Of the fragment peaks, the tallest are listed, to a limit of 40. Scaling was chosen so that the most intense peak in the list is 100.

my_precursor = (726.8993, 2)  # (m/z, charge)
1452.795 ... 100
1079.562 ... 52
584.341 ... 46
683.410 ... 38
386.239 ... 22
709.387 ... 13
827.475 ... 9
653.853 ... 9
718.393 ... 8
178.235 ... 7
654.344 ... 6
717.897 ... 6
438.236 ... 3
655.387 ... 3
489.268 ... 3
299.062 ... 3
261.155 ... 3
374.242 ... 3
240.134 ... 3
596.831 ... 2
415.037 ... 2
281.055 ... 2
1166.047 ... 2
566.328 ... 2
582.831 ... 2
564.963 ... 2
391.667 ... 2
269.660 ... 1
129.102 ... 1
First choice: RNVATIATHDLNK
Reliability: 0.99
Mods: none
Molecular formula: C61H105N21O20
Calculated monoisotopic mass: 1451.7845 Da
Mass error: -0.3 ppm
Matched intensity: 60%
Bonds covered: 6 of 12
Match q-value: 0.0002
From protein: Leucine-rich repeat-containing protein 47-like (LOC113495731, A0A7E5VQ37)
Protein positions: 335-347
Organism: Trichoplusia ni
Stretches of unproven order: R1-I6, A7-T8
Assignments: 1452.795: prec, 1079.562: b10, 709.387: b7-NH3, 827.475: b8, 653.853: b12++, 718.393: prec-NH3++, 717.897: prec-H2O++, 655.387: b6, 489.268: y4, 261.155: y2, 374.242: y3, 596.831: b11++, 582.831: y11-H2O++, 129.102: y1-H2O

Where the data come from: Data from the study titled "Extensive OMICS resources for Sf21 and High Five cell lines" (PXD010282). Organisms in this study: Spodoptera frugiperda and Trichoplusia ni. Conditions of this sample: strain: High Five; material: cells; extract: tryptic peptides, high pH reversed-phase prefractionated; method: MaxQuant Andromeda peak list, HCD FTMS. Digested with trypsin. Note that fragments of known charge are reported as if singly charged.